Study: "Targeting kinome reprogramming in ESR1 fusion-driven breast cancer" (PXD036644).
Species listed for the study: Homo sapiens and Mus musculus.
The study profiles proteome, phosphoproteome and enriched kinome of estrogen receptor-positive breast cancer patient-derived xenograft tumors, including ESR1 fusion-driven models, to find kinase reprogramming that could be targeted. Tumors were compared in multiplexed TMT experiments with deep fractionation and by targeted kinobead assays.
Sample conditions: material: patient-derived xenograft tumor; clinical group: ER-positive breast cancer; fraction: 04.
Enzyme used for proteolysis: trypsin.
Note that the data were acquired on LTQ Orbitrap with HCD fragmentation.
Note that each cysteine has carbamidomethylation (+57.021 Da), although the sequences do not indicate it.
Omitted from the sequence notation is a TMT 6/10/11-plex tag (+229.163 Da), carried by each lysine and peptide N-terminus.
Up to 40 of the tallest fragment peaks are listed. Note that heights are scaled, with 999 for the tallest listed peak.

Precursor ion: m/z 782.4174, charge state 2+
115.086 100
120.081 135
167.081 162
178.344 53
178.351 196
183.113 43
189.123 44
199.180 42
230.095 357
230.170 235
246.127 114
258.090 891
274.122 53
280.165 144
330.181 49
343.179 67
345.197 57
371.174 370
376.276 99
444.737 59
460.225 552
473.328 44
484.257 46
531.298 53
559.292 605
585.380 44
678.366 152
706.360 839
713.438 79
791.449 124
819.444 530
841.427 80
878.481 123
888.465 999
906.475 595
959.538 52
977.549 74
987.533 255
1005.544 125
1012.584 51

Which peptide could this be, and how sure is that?
DDVFLSVPCILG (prob. 99%)

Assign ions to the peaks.
m/z 120.081: imm F
m/z 189.123: y_2+
m/z 230.095: internal-PC-CO
m/z 230.170: intact tag
m/z 246.127: internal-CI-CO
m/z 258.090: internal-PC
m/z 274.122: internal-CI
m/z 345.197: b_1+
m/z 371.174: internal-PCI
m/z 460.225: b_2+
m/z 484.257: internal-PCIL
m/z 531.298: a_3+
m/z 559.292: b_3+
m/z 678.366: a_4+
m/z 706.360: b_4+
m/z 791.449: a_5+
m/z 819.444: b_5+
m/z 878.481: a_6+
m/z 888.465: b_6-H2O+
m/z 906.475: b_6+
m/z 977.549: a_7+
m/z 987.533: b_7-H2O+
m/z 1005.544: b_7+

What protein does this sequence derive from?
L-lactate dehydrogenase A chain (LDHA, P00338, Homo sapiens), residues 285 to 296.

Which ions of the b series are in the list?
b1, b2, b3, b4, b5, b6 and b7.

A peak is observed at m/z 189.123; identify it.
m/z 189.123 is assigned as y_2+, that is, the last 2 residues (LG), charge 1+.

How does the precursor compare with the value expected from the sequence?
m/z (calc) = 782.4181; error = -0.9 ppm.